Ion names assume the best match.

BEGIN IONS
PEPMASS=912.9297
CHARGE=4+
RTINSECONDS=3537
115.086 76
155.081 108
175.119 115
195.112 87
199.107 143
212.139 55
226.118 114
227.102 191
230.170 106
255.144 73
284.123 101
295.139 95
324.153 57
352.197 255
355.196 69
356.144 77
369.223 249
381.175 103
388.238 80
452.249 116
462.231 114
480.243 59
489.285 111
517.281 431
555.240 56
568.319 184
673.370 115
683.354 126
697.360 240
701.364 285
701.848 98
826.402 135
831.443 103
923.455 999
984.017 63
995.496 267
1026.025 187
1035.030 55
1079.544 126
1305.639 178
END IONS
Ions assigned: 175.119 y(1) +R; 369.223 y(3) +PP; 568.319 y(5) +AQ; 697.360 y(6) +E; 826.402 y(7) +E; 923.455 y(8) +P; 462.231 y(8)++; 1079.544 y(10) +GV; 1305.639 y(12) +PE; 701.848 y(13)++ +P; 388.238 b(2) +(tmt)-GT; 517.281 b(3) +E; 701.364 b(5) +PS; 255.144 y(2)-NH3; 352.197 y(3)-NH3; 683.354 b(5)-H2O; 995.496 b(9)-H3PO4; 489.285 a(3); 673.370 a(5); 155.081 internal PG; 195.112 internal PP; 199.107 internal EP-CO; 226.118 internal PQ; 227.102 internal EP; 284.123 internal PEG; 324.153 internal PPE; 356.144 internal PEE; 381.175 internal GPPE; 480.243 internal PPEGV; 555.240 internal PEEAQ; 230.170 whole tag
Peptide matches:
- (tmt)-GTEPSPGGT(ph)PQPSRPVS(ph)PAGPPEGVPEEAQPPR (more likely than not, 65%)
- (tmt)-GTEPSPGGT(ph)PQPS(ph)RPVSPAGPPEGVPEEAQPPR (less likely, 15%)

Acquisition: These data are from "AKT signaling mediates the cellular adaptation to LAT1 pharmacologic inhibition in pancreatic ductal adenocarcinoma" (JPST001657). The sample derives from Homo sapiens. Digest: trypsin. Instrument: Q Exactive.